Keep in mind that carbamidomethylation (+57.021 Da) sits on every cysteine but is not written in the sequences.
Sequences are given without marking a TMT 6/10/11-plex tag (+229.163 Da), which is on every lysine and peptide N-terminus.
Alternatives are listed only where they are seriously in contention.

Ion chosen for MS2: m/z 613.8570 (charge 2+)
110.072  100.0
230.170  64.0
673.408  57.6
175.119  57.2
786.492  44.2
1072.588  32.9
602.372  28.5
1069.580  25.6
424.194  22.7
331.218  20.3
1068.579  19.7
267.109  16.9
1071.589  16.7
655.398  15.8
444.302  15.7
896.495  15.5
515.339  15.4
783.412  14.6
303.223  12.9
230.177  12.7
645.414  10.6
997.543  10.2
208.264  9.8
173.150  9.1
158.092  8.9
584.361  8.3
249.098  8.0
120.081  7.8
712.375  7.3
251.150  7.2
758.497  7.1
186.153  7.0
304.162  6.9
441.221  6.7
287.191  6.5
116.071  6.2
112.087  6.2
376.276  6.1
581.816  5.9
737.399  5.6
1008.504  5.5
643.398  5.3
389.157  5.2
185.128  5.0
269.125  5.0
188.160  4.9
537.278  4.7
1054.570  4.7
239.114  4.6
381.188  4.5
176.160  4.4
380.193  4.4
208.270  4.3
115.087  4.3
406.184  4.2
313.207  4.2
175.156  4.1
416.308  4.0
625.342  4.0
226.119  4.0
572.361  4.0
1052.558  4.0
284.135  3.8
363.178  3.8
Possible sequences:
#1 TLASALHER | almost certain, 99%
PTMs: only the fixed ones; Precursor mass error: +1.0 ppm; Explained intensity: 70%; Backbone bonds with an ion: 8 of 8
Interpreted peaks: imm. H (110.072) | imm. R-NH3 (112.087) | y1-NH3 (158.092) | y1 (175.119) | internal-LA (185.128) | cleaved tag (230.170) | internal-HE-CO (239.114) | internal-HE-H2O (249.098) | internal-LH (251.150) | internal-HE (267.109) | a1 (303.223) | y2 (304.162) | b1 (331.218) | internal-LHE (380.193) | a2 (416.308) | y3-NH3 (424.194) | y3 (441.221) | b2 (444.302) | b3 (515.339) | y4-NH3 (537.278) | b4-H2O (584.361) | b4 (602.372) | y5 (625.342) | a5 (645.414) | b5-H2O (655.398) | b5 (673.408) | y6 (712.375) | a6 (758.497) | y7 (783.412) | b6 (786.492) | y8 (896.495)

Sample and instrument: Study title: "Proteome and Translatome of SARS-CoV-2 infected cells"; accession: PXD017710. Sample origin: Homo sapiens. Recorded for this sample: run type: fraction series; material: cells; fraction: 7. The sample was digested using trypsin. Spectra were acquired by HCD fragmentation; the instrument was Q Exactive HF.